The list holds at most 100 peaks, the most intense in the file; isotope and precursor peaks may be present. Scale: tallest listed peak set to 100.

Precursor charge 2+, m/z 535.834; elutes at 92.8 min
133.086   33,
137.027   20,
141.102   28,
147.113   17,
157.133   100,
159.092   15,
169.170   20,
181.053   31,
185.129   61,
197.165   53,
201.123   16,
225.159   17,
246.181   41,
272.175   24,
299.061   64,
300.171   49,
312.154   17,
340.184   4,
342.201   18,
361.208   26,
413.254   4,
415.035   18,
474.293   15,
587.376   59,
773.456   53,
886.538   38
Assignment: ALLWLIDVK, 99%
PTMs: none
Molecular formula: C53H87N11O12
Share of listed intensity explained: 62%
Bonds covered: 7 of 8
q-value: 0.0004
Annotated peaks:
147.113 → y1
246.181 → y2
361.208 → y3
474.293 → y4
587.376 → y5
773.456 → y6
886.538 → y7
185.129 → b2
157.133 → a2
272.175 → int. LW-CO
300.171 → int. LW
342.201 → int. LID
413.254 → int. LLW
159.092 → imm(W)

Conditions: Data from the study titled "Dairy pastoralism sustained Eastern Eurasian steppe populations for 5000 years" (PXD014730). Ancient dental calculus from individuals at archaeological sites in the Eastern Eurasian steppe was analysed by shotgun proteomics to detect dietary milk proteins. The aim was to date the onset of ruminant and horse dairying across about 5000 years. Recorded for this sample: organism: Homo sapiens (ancient); material: dental calculus; extract: demineralized, SP3 protein extraction. Digestion: trypsin. The mass spectrometer used for acquisition was Q Exactive.